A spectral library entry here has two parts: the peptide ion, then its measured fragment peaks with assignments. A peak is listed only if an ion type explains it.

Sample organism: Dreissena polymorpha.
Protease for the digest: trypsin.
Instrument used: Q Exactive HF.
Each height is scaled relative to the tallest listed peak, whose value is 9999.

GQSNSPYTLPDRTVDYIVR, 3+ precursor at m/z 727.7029
158.09 (855) [a(2)] 169.06 (4470) [b(2)-NH3]
175.12 (4641) [y(1)] 186.09 (5624) [b(2)]
202.08 (1608) [int(SN)] 233.13 (996) [int(PY-CO)]
255.11 (750) [b(3)-H2O] 256.09 (615) [b(3)-NH3]
257.16 (831) [y(2)-NH3] 261.12 (824) [int(PY)]
271.10 (497) [int(SNS-H2O)] 273.12 (1262) [b(3)]
289.11 (912) [int(SNS)] 344.16 (945) [int(PYT-H2O)]
362.17 (1160) [int(PYT)] 474.19 (562) [b(5)]
511.29 (2904) [y(8) 2+] 550.33 (9024) [y(4)]
608.82 (690) [y(10)-NH3 2+] 617.33 (3370) [y(10) 2+]
665.37 (600) [y(5)] 673.88 (1606) [y(11) 2+]
684.33 (572) [int(PDRTVD)] 724.40 (2960) [y(12) 2+]
805.93 (1936) [y(13) 2+] 845.95 (578) [y(14)-NH3 2+]
854.46 (9999) [y(14) 2+] 865.47 (537) [y(7)]
888.97 (486) [y(15)-H2O 2+] 889.47 (807) [y(15)-H2O 2+ isotope]
897.98 (2702) [y(15) 2+] 898.47 (3860) [y(15) 2+ isotope]
946.49 (591) [y(16)-NH3 2+] 946.99 (861) [y(16)-NH3 2+ isotope]
954.99 (2485) [y(16) 2+] 989.51 (654) [y(17)-H2O 2+]
990.00 (2014) [y(17)-NH3 2+] 998.51 (6953) [y(17) 2+]
1216.63 (2552) [y(10)-NH3] 1329.72 (501) [y(11)-NH3]
Posterior probability: 0.99

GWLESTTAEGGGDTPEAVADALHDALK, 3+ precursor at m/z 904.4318
215.14 (1938) [int(LE-CO)] 216.11 (2959) [a(2)]
225.12 (644) [int(LE-H2O)] 227.10 (1998) [int(PE)]
242.15 (1087) [int(AVA)] 243.13 (2922) [int(LE)]
244.11 (9999) [b(2)] 298.14 (1135) [int(PEA)]
331.23 (1007) [y(3)] 357.19 (2207) [b(3)]
446.26 (973) [y(4)] 583.32 (2431) [y(5)]
675.36 (1076) [y(13) 2+] 696.41 (796) [y(6)]
767.44 (2439) [y(7)] 831.41 (2295) [y(17)-H2O 2+]
882.46 (2353) [y(8)] 953.50 (6088) [y(9)]
1052.57 (3491) [y(10)] 1123.60 (2563) [y(11)]
1349.71 (6684) [y(13)] 1450.73 (804) [y(14)]
1451.73 (1000) [y(14) isotope]
Posterior probability: 0.99